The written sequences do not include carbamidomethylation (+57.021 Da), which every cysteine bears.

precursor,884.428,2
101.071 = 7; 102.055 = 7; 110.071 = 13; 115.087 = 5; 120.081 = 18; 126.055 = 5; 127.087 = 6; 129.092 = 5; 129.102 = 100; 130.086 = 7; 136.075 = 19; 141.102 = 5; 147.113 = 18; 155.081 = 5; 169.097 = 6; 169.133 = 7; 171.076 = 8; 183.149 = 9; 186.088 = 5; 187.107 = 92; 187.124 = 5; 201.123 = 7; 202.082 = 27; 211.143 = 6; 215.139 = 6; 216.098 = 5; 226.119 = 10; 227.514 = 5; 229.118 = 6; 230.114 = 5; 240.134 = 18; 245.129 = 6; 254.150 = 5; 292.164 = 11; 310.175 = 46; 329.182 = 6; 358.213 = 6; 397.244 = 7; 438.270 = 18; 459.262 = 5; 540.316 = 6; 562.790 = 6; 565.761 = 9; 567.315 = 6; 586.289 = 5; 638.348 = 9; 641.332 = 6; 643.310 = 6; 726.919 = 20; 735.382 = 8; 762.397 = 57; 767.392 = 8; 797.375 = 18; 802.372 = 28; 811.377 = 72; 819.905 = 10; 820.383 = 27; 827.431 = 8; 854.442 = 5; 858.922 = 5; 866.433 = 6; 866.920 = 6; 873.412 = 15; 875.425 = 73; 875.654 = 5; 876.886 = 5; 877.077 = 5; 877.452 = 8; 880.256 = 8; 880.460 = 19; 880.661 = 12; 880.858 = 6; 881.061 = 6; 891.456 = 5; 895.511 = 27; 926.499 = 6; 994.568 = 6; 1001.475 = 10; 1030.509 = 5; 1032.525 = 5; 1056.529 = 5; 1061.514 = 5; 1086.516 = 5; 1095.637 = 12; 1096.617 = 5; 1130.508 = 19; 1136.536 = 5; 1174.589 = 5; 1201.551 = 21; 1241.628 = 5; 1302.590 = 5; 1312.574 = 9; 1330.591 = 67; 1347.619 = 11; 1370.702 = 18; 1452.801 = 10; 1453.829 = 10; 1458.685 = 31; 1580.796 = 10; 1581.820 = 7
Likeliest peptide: EDIERMVQEAEKYK, 99%
Calculated monoisotopic mass: 1766.8509 Da | Matched intensity: 52% | Cleavages seen: 11 of 13 | Source protein: Heat shock cognate 71 kDa protein (HSPA8, P11142) | Taxon: Homo sapiens
Ions assigned:
- 147.113: y1 +K
- 310.175: y2 +Y
- 438.270: y3 +K
- 567.315: y4 +E
- 638.348: y5 +A
- 767.392: y6 +E
- 641.332: y10++
- 762.397: y12++ +IE
- 819.905: y13++ +D
- 643.310: b5
- 873.412: b7 +MV
- 1001.475: b8 +Q
- 1130.508: b9 +E
- 565.761: b9++
- 1201.551: b10 +A
- 1330.591: b11 +E
- 1458.685: b12 +K
- 811.377: b13++ +Y
- 129.102: y1-H2O
- 130.086: y1-NH3
- 292.164: y2-H2O
- 1312.574: b11-H2O
- 802.372: b13-H2O++
- 102.055: a1
- 1302.590: a11
- 875.425: precursor-H2O++
- 201.123: int DI-CO
- 229.118: int DI
- 329.182: int AEK
- 101.071: Q immonium
- 136.075: Y immonium

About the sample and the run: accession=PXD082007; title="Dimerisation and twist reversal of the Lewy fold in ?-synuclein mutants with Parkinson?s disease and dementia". The sample under study is from Homo sapiens. Recorded for this sample: material: brain; extract: sarkosyl-insoluble fraction; method: label-free LC-MS/MS, Q Exactive Plus. The sample was digested using trypsin. The technique used to fragment the peptides was HCD.